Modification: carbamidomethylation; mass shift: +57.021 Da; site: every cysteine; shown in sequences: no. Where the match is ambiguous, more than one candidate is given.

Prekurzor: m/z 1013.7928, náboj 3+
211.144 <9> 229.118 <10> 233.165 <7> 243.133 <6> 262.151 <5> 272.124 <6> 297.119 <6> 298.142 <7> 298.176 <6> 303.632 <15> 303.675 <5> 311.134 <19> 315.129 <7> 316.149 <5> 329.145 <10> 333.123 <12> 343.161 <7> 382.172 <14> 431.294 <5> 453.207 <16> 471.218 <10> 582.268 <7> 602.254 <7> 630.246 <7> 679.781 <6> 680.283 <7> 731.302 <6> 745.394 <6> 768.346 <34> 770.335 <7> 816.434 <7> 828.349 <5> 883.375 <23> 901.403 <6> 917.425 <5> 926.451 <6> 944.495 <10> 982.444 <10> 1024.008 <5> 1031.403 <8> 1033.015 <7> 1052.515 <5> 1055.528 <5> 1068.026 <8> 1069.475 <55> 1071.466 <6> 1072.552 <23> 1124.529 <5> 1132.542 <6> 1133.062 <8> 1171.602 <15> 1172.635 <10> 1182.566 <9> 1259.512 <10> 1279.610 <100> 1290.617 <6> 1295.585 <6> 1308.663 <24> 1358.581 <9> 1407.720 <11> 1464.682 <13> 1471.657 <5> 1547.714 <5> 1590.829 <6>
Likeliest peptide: no peptide assigned
Precursor neutral mass: 3038.357 Da

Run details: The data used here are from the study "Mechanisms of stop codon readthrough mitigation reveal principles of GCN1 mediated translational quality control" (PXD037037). The study covers Caenorhabditis elegans and Homo sapiens. The proteins had been digested by trypsin. Fragmentation: HCD; instrument: Q Exactive HF.